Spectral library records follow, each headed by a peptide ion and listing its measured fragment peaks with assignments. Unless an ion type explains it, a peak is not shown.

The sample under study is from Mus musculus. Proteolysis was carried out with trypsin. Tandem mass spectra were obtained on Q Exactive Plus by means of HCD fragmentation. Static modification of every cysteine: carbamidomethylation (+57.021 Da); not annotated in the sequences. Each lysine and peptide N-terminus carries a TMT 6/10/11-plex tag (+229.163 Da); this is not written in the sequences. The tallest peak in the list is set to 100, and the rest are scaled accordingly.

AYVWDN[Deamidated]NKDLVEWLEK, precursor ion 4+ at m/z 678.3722
136.075/5 = imm Y
159.091/100 = imm W
229.117/5 = internal DL
230.169/40 = intact tag
273.211/4 = a1
301.206/14 = b1
376.274/48 = y1
436.274/4 = a2
464.269/24 = b2
487.306/10 = y2-H2O
505.317/84 = y2
535.342/5 = a3
563.337/34 = b3
587.333/8 = internal N[Deamidated]NK
618.400/32 = y3
702.359/8 = internal DN[Deamidated]NK
725.887/4 = b8^2
749.416/6 = b4
774.395/4 = b9-H2O^2
783.400/43 = b9^2
804.478/10 = y4
839.942/16 = b10^2
864.442/10 = b5
889.476/12 = b11^2
933.523/6 = y5
953.997/20 = b12^2
979.469/8 = b6
Confidence in the match: 95%

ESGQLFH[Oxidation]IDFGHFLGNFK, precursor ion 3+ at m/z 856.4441
101.071/8 = imm Q
110.071/100 = imm H
120.081/42 = imm F
167.092/19 = internal GH-CO
195.087/13 = internal GH
230.170/86 = intact tag
257.139/12 = internal HF-CO
285.134/9 = internal HF
301.129/9 = internal FH[Oxidation]
342.155/16 = internal FGH
359.211/15 = b1
376.275/41 = y1
503.266/7 = b3
523.343/19 = y2
603.332/8 = a4
631.323/35 = b4
637.385/9 = y3
694.406/45 = y4
744.407/25 = b5
807.489/39 = y5
891.475/10 = b6
954.556/26 = y6
1044.520/10 = b7
1272.637/14 = b9
1476.730/11 = b11
Confidence in the match: 90%

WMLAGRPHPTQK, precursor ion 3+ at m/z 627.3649
110.071/32 = imm H
230.169/100 = intact tag
376.274/13 = y1
388.254/6 = a1
416.253/10 = b1
472.770/7 = b6^2
547.287/12 = b2
621.685/11 = precursor-NH3^3
622.020/18 = precursor-NH3^3+i
660.368/8 = b3
702.432/34 = y4
927.503/7 = b6-NH3
936.543/7 = y6
Confidence in the match: 90%